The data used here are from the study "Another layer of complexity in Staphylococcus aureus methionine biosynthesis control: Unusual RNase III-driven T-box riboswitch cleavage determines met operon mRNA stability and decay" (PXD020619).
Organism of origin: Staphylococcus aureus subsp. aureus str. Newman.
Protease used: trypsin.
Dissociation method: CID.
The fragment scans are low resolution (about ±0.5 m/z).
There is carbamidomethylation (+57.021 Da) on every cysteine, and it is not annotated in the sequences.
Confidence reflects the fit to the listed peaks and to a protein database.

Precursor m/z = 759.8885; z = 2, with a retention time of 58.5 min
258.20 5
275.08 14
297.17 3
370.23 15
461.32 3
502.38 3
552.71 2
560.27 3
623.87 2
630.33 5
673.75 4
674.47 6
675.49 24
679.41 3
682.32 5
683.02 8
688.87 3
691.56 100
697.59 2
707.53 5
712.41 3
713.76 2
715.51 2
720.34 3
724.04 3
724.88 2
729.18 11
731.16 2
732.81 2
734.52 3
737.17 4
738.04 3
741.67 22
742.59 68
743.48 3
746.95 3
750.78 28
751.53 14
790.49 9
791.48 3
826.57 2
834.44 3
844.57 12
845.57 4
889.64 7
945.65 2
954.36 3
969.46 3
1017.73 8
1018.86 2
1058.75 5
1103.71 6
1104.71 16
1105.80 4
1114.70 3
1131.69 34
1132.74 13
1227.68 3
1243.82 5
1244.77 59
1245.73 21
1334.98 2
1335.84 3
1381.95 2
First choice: HHLNQVDTIFER[Label:13C(6)15N(4)]
Confidence: 0.99
Mods: a heavy SILAC label on R12 | Precursor mass error: +0.7 ppm | Share of listed intensity explained: 62% | Backbone bonds with an ion: 9 of 11 | Protein match: Adenylosuccinate lyase (purB, Q99SX9) | Protein positions: 416-427 | Organism: Staphylococcus aureus
Peak identities: b2+ 275.08, y2-NH3+ 297.17, b3-H2O+ 370.23, y3+ 461.32, b4+ 502.38, b5+ 630.33, y5+ 675.49, y11++ 691.56, b6-NH3+ 712.41, precursor-H2O++ 750.78, y6+ 790.49, y6+ M+1 791.48, b7-H2O+ 826.57, b7+ 844.57, b7+ M+1 845.57, y7+ 889.64, b8+ 945.65, y8+ 1017.73, y8+ M+1 1018.86, b9+ 1058.75, y9-NH3+ 1114.70, y9+ 1131.69, y9+ M+1 1132.74, y10-NH3+ 1227.68, y10+ 1244.77, y10+ M+1 1245.73, y11+ 1381.95